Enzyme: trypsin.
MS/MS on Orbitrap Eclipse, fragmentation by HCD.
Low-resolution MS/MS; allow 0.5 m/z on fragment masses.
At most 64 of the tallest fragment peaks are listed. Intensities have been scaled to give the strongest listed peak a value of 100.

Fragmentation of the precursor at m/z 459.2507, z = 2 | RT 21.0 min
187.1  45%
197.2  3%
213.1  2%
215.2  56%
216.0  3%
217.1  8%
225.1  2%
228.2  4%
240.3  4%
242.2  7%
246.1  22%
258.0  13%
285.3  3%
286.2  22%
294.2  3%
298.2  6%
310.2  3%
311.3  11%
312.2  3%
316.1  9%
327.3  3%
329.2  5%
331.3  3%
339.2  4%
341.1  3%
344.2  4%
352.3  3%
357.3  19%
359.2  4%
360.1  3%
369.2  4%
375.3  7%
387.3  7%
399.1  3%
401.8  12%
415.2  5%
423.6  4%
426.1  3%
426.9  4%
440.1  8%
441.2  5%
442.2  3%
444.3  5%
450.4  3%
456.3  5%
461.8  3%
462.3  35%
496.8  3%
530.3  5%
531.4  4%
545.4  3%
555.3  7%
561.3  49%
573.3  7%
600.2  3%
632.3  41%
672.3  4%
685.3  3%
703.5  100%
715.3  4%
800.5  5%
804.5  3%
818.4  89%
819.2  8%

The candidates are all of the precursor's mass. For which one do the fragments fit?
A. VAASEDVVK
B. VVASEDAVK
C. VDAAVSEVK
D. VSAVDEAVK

Answer: C, VDAAVSEVK. Matching the b and y ions to the spectrum gives 6 for A, 7 for B, 13 for C and 7 for D.

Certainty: 0.99
Assignments:
  187.1 a2
  197.2 b2-H2O
  215.2 b2
  228.2 y2-H2O
  246.1 y2
  258.0 a3
  286.2 b3
  339.2 b4-H2O
  357.3 b4
  375.3 y3
  444.3 y4-H2O
  456.3 b5
  462.3 y4
  561.3 y5
  632.3 y6
  672.3 b7
  703.5 y7
  800.5 y8-H2O
  818.4 y8
  819.2 y8 13C